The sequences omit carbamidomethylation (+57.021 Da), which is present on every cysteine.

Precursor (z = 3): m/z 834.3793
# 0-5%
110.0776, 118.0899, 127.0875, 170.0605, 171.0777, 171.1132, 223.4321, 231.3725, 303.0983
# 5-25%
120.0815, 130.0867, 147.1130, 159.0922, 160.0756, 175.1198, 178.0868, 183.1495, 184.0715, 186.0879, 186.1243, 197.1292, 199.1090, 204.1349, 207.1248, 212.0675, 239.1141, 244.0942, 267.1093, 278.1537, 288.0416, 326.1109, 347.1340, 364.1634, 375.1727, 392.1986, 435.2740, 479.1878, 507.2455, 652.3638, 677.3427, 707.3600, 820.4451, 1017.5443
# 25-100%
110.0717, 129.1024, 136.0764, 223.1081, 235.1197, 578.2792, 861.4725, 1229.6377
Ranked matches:
  SYNNNEDAPHEPDGVALVWNMK with an M+1 precursor (fairly confident)
Molecular formula: C108H158N30O37S
Theoretical neutral mass: 2499.1125 Da
Matched intensity: 74%
Neutral mass: 2500.116 Da (M+1 peak)
Residues whose order the peaks leave open: S1-N4, N5-E11, P12-D13, G14-V15, A16-L17
Labelled peaks:
immonium H	110.07
y1-18	129.10
y1-17	130.09
immonium Y	136.08
y1	147.11
immonium W	159.09
internal VA	171.11
internal PH-28	207.12
a2	223.11
internal PH	235.12
internal HE-28	239.11
internal NE	244.09
internal HE	267.11
y2	278.15
b3-18	347.13
internal PHE	364.16
y3-17	375.17
y3	392.20
b4	479.19
y4	578.28
y5	677.34
y7	861.47
y9	1017.54
y11	1229.64

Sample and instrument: Origin (species): Homo sapiens. Fragmented by HCD.